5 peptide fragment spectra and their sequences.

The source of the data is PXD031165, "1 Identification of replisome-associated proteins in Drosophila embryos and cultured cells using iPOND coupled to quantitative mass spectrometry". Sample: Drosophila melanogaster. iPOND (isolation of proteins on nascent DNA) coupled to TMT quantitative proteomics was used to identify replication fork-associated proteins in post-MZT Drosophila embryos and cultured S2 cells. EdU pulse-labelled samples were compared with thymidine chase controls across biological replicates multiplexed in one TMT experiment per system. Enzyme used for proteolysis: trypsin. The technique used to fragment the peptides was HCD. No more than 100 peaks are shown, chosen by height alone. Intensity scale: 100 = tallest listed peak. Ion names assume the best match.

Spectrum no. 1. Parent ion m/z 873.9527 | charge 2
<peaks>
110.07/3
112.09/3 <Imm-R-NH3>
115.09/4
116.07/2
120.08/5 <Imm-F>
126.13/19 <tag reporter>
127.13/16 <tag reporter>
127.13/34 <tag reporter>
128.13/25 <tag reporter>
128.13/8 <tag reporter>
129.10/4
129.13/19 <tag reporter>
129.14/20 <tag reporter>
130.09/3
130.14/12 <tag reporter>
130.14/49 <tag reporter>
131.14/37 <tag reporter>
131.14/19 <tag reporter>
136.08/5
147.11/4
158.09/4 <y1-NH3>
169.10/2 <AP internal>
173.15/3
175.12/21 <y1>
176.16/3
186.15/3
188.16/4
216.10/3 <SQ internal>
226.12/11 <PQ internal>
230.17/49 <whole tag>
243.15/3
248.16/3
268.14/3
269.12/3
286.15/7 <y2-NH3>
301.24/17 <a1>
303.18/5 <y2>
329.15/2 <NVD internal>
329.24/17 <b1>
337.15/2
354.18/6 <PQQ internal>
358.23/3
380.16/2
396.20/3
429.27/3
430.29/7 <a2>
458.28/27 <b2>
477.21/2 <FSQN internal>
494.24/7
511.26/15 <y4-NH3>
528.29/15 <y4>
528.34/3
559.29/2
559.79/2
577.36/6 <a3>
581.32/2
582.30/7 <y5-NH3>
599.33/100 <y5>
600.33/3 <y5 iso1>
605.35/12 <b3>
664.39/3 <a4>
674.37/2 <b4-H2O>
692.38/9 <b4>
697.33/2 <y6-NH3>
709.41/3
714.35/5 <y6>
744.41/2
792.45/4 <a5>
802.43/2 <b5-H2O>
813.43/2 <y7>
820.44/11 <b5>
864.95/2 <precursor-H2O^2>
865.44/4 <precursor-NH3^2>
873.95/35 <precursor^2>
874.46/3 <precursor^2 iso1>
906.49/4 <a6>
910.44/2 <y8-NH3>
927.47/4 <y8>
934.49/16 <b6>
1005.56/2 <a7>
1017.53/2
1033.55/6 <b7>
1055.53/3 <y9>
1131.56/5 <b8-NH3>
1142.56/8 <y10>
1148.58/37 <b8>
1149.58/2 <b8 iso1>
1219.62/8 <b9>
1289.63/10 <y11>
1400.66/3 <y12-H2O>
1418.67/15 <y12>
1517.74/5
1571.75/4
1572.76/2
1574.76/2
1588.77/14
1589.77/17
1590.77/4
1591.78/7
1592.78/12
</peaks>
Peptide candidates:
* [TMT6plex]-VEFSQNVDAPQQR (prob. 99%)
Mods: a TMT 6/10/11-plex tag on the N-terminus
Cleavages seen: 11 of 12

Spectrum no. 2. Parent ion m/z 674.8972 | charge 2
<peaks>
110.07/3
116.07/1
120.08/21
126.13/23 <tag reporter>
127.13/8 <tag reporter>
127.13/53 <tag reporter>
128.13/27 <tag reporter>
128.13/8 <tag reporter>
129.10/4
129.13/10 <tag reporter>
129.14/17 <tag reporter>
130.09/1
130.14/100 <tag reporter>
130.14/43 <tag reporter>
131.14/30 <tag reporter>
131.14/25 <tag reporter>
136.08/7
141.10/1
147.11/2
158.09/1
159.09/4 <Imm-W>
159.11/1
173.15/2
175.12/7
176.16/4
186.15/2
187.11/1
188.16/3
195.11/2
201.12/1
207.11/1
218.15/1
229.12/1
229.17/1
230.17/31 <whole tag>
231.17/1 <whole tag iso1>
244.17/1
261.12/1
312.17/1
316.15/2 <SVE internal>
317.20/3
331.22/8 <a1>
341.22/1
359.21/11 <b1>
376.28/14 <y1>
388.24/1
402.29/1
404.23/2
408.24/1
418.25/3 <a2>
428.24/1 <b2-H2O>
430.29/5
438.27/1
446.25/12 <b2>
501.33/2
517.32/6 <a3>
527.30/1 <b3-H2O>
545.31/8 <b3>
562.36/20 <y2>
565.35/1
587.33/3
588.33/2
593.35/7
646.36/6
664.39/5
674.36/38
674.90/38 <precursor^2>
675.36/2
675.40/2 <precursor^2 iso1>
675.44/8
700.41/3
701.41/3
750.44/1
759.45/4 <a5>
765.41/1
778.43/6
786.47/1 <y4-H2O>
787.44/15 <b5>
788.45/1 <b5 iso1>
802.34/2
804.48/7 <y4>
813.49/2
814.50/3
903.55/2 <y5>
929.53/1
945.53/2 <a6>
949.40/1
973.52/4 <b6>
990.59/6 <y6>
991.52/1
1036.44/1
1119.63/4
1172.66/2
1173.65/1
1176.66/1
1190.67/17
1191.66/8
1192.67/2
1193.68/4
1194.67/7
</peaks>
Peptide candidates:
* [TMT6plex]-ESVEIWK[TMT6plex] (prob. 98%)
Mods: a TMT 6/10/11-plex tag on the N-terminus and a TMT 6/10/11-plex tag on K7
Cleavages seen: 5 of 6

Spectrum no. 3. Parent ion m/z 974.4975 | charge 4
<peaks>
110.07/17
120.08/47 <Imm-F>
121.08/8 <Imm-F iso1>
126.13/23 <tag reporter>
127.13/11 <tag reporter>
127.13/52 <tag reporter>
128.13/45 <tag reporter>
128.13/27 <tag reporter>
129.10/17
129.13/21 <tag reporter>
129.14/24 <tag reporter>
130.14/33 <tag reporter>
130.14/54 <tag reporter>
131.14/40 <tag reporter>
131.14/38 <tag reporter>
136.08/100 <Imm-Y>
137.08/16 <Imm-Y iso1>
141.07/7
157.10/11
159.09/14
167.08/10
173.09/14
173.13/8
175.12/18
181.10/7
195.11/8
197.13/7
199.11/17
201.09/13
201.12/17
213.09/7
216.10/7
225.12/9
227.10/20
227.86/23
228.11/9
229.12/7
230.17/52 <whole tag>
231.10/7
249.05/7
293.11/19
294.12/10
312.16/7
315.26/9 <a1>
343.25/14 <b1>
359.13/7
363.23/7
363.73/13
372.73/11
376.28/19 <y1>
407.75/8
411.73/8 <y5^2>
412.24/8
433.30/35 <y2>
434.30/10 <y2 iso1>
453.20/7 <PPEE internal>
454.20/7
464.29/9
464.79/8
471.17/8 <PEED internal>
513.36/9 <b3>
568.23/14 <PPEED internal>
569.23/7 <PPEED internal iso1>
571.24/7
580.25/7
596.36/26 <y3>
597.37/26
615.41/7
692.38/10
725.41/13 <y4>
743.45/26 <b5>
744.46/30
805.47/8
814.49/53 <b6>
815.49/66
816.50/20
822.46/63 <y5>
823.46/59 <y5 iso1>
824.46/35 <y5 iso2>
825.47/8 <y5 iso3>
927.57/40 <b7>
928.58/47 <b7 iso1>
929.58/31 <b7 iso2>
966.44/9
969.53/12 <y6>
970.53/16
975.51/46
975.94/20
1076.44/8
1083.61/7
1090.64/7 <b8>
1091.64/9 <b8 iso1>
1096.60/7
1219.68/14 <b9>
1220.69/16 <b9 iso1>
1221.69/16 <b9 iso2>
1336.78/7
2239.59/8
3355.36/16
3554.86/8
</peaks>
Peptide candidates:
* [TMT6plex]-LIGTEAIYEISPPEEDYFNTTAELFPEYGK[TMT6plex] (prob. 99%)
Mods: a TMT 6/10/11-plex tag on the N-terminus and a TMT 6/10/11-plex tag on K30
Cleavages seen: 13 of 29

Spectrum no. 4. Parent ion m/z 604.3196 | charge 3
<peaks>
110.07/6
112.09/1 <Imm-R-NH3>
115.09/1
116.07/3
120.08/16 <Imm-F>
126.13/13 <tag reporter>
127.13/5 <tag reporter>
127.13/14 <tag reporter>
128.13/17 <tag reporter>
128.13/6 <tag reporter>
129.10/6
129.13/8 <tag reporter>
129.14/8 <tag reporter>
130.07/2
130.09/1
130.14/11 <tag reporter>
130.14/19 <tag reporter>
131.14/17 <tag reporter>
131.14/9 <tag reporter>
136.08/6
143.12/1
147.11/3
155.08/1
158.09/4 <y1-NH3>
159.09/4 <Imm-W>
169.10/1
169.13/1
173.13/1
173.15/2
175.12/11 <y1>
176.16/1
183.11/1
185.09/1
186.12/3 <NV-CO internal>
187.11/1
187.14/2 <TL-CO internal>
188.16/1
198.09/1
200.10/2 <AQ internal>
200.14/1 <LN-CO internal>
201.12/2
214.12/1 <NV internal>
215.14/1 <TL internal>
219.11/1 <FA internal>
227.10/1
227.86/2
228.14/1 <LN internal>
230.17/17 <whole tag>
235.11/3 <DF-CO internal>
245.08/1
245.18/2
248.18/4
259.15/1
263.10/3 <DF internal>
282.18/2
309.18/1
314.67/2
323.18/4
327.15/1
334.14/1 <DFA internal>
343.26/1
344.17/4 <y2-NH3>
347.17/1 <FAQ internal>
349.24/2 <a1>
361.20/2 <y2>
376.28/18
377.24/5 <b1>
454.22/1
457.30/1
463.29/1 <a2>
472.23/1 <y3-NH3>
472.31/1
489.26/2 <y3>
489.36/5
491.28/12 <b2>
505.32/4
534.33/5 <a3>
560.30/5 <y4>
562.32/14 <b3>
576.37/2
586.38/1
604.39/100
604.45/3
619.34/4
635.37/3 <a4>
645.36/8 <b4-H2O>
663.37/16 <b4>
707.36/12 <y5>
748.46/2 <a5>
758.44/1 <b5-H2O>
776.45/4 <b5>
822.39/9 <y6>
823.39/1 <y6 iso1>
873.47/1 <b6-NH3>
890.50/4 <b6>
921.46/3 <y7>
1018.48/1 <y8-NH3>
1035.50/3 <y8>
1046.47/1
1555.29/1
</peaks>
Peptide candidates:
* [TMT6plex]-FNATLNVDFAQWR (prob. 99%)
Mods: a TMT 6/10/11-plex tag on the N-terminus
Cleavages seen: 12 of 12

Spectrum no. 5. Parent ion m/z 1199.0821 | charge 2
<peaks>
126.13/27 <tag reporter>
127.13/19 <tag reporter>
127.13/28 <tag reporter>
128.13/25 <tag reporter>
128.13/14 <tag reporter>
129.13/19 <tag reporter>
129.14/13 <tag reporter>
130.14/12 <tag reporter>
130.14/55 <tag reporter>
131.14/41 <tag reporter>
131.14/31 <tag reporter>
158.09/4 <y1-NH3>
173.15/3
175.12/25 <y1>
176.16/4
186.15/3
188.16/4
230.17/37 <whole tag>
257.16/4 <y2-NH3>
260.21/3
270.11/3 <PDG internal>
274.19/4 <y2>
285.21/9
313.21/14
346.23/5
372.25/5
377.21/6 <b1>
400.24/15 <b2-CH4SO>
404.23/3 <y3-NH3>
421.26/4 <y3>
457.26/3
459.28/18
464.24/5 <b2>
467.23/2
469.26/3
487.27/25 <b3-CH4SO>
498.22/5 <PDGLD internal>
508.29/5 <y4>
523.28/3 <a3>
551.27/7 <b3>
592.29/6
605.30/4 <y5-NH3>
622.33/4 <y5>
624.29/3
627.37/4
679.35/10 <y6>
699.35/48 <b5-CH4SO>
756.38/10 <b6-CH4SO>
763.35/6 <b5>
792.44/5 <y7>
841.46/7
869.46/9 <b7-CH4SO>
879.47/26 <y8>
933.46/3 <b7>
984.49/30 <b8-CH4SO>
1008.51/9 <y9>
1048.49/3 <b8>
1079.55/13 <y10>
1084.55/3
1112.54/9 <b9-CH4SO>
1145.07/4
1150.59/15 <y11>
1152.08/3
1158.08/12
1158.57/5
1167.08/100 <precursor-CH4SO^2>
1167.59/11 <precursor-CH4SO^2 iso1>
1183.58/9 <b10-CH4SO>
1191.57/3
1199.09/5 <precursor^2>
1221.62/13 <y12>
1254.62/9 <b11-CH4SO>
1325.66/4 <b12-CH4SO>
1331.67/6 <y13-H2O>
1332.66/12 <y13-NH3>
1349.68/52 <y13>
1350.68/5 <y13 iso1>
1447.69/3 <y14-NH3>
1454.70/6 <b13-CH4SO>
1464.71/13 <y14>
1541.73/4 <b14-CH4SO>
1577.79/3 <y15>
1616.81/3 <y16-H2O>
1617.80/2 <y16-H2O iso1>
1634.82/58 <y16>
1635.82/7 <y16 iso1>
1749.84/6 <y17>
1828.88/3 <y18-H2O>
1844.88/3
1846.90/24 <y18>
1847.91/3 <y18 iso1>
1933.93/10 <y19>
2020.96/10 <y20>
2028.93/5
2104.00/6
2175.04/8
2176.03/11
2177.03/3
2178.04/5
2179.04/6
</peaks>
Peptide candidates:
* [TMT6plex]-M[Oxidation]SSPDGLDQAAAESLGNSFVR (prob. 99%)
Mods: a TMT 6/10/11-plex tag on the N-terminus and oxidation on M1
Cleavages seen: 20 of 20